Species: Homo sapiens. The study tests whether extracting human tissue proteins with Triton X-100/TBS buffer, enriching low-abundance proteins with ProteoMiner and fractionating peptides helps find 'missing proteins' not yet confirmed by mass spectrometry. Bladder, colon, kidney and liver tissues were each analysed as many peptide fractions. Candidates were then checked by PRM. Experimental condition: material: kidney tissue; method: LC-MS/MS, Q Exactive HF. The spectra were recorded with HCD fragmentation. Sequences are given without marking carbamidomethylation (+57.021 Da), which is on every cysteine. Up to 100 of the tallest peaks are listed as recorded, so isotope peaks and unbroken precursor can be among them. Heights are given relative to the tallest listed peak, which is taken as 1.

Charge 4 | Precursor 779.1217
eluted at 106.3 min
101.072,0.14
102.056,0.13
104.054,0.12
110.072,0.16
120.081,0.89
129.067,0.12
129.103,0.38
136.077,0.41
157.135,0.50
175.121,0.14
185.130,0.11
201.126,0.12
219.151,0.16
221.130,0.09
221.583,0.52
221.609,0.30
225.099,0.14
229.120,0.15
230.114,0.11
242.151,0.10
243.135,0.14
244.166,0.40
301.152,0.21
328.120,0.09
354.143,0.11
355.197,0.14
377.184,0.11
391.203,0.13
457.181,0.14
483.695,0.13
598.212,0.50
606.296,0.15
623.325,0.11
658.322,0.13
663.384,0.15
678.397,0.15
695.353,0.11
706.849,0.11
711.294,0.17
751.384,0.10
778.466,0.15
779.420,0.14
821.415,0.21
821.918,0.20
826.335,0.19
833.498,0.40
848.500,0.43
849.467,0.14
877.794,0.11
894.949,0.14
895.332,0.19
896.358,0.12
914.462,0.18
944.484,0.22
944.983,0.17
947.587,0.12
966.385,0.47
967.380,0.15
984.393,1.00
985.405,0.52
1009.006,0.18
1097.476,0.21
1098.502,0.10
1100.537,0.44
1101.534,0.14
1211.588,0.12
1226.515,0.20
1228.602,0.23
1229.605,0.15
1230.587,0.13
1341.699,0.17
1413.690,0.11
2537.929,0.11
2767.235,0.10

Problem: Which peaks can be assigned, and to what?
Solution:
| m/z | ion |
|---|---|
| 244.17 | y2 +PK |
| 623.33 | y5 +NHQ |
| 751.38 | y6 +Q |
| 914.46 | y7 +Y |
| 1100.54 | y8 +W |
| 1228.60 | y9 +Q |
| 1341.70 | y10 +I |
| 706.85 | y11^2 +A |
| 821.42 | y13^2 +TQ |
| 894.95 | y14^2 +F |
| 944.48 | y15^2 +V |
| 1009.01 | y16^2 +E |
| 225.10 | b2 +SH |
| 354.14 | b3 +E |
| 598.21 | b5 +ED |
| 711.29 | b6 +I |
| 826.34 | b7 +D |
| 457.18 | b8^2 +S |
| 984.39 | b9 +A |
| 1097.48 | b10 +I |
| 1226.52 | b11 +E |
| 129.10 | y1-H2O |
| 355.20 | y3-NH3 |
| 606.30 | y5-NH3 |
| 1211.59 | y9-NH3 |
| 895.33 | b8-H2O |
| 966.39 | b9-H2O |
| 483.70 | b9-H2O^2 |
| 157.14 | int(AI-CO) |
| 185.13 | int(AI) |
| 201.13 | int(DI-CO) |
| 229.12 | int(DI) |
| 230.11 | int(TQ) |
| 242.15 | int(IQ) |
| 243.14 | int(IE) |
| 301.15 | int(TQA) |
| 377.18 | int(FTQ) |
| 101.07 | imm. Q |
| 102.06 | imm. E |
| 110.07 | imm. H |
| 120.08 | imm. F |
| 136.08 | imm. Y |
| 821.92 | y13^2 13C |
| 944.98 | y15^2 13C |
| 967.38 | b9-H2O 13C |
| 985.41 | b9 13C |
| 1101.53 | y8 13C |
| 1229.61 | y9 13C |

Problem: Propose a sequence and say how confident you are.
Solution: {"SHEEDIDSAIEVFTQAIQWYQNHQPK": "confident, 99%"}